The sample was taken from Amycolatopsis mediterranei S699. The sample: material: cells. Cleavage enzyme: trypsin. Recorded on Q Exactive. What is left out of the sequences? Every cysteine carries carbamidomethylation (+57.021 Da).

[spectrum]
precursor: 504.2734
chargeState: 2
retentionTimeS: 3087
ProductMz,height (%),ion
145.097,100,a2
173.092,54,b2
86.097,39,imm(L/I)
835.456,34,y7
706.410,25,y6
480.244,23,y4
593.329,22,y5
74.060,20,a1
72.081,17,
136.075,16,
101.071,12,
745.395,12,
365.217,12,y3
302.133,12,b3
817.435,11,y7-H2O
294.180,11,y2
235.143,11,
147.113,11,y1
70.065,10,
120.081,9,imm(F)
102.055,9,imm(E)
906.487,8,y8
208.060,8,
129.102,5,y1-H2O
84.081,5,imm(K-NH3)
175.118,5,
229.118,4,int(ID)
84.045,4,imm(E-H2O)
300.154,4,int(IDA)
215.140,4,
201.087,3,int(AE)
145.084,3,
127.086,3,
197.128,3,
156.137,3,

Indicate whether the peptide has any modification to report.
Negative.

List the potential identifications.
{"TAELIDAFK": "very strong, 99%"}

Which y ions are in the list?
y1, y2, y3, y4, y5, y6, y7 and y8.

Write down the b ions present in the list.
b2 and b3.